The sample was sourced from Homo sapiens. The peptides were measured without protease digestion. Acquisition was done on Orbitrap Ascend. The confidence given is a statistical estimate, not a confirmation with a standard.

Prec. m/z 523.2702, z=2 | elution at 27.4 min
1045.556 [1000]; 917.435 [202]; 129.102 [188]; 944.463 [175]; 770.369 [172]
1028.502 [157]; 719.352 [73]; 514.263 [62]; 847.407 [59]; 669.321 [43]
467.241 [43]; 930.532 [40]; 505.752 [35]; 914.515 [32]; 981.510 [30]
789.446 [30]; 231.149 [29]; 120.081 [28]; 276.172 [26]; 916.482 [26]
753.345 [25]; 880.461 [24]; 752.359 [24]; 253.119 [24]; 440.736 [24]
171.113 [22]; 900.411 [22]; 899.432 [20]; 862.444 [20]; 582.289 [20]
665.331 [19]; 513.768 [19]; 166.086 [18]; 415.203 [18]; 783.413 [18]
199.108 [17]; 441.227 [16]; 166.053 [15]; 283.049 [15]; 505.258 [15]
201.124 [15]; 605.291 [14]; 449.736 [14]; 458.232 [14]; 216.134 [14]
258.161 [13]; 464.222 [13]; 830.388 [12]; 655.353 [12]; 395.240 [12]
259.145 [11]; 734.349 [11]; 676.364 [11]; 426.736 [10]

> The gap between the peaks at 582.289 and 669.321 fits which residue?
The distance between the peaks is 87.032, which fits the residue mass of serine (S), 87.032.

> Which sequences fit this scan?
KFTSKSNSF
Confidence: confident

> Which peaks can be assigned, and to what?
120.081 is F immonium | 166.086 is y1 | 253.119 is y2 | 258.161 is b2-H2O | 259.145 is b2-NH3 | 276.172 is b2 | 514.263 is precursor-H2O²⁺ | 582.289 is y5 | 669.321 is y6 | 752.359 is y7-H2O | 753.345 is y7-NH3 | 770.369 is y7 | 862.444 is b8-H2O | 880.461 is b8 | 899.432 is y8-H2O | 900.411 is y8-NH3 | 917.435 is y8

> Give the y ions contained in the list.
y1, y2, y5, y6, y7 and y8.

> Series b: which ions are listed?
b2 and b8.